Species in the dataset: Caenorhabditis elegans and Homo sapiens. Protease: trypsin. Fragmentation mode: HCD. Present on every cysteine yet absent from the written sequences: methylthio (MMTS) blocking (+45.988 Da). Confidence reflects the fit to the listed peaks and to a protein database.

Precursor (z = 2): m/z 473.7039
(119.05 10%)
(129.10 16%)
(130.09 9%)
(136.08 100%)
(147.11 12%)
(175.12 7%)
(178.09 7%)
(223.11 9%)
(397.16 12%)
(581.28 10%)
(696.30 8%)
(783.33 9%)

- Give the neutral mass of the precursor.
  The neutral mass is 945.393 Da, from (m/z − 1.00728) × 2.

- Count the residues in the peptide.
  Number of residues: 8.

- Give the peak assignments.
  {"147.11": "y(1) +K", "397.16": "y(3) +CT", "581.28": "y(5) +AL", "696.30": "y(6) +D", "783.33": "y(7) +S", "129.10": "y(1)-H2O", "130.09": "y(1)-NH3", "223.11": "a(2)", "136.08": "imm(Y)"}

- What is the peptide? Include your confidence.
  YSDALCTK (prob. 99%)

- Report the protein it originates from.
  C-type LECtin (hrg-11.3, G5ECR0, Caenorhabditis elegans), residues 1401 to 1408.

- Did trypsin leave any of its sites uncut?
  None.

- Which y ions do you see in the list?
  y1, y3, y5, y6 and y7.